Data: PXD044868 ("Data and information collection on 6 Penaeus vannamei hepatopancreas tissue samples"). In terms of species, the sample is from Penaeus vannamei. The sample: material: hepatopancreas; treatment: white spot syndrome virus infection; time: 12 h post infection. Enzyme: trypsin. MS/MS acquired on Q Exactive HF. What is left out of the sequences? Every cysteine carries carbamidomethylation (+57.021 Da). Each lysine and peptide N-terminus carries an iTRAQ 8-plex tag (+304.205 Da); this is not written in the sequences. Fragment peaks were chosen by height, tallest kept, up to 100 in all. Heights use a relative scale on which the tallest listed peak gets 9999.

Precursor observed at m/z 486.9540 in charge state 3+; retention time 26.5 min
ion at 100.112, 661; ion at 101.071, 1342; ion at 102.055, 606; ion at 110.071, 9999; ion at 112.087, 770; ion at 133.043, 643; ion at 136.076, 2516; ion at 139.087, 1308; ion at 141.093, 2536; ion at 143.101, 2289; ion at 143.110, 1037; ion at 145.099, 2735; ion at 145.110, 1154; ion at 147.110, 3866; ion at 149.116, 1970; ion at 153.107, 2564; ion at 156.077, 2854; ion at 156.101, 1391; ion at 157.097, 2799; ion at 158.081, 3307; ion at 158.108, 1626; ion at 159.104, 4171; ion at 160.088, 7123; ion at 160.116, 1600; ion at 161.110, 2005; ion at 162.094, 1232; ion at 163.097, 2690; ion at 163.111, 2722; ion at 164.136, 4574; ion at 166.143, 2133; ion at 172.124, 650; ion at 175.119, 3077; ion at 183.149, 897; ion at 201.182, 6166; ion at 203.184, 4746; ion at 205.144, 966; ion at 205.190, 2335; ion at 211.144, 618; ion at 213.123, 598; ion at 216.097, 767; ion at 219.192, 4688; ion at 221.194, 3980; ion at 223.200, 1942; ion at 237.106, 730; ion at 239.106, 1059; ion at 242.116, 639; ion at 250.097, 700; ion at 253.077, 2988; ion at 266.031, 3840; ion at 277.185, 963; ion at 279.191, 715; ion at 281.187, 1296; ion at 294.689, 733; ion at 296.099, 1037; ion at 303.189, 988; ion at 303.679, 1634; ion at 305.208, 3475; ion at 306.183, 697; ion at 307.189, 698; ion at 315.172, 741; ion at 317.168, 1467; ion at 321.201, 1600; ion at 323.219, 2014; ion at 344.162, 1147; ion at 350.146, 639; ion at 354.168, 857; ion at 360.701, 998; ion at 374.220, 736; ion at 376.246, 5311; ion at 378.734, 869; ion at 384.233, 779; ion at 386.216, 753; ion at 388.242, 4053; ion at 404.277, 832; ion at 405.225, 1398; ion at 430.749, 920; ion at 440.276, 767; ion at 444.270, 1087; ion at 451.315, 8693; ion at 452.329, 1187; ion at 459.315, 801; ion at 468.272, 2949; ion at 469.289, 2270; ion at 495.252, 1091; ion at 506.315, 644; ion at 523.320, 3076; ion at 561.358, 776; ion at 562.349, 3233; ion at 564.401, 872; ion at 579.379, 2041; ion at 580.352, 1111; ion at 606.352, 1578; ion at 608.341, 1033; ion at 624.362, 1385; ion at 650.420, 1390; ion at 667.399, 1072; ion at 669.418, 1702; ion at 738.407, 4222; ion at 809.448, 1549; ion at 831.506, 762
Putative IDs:
1) AFTNAAQK | 0.99
Modifications: only the fixed ones
Molecular formula: C51[13C]14H107N17[15N]2O18
Calculated mass: 1457.8452 Da
Cleavages seen: 7 of 7
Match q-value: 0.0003
Protein's organism: Penaeus vannamei
Precursor neutral mass: 1457.840 Da
Explained peaks: 101.07 [imm Q], 376.25 [b1], 451.32 [y1], 523.32 [b2], 562.35 [y2-NH3], 579.38 [y2], 606.35 [b3-H2O], 624.36 [b3], 650.42 [y3], 738.41 [b4], 809.45 [b5]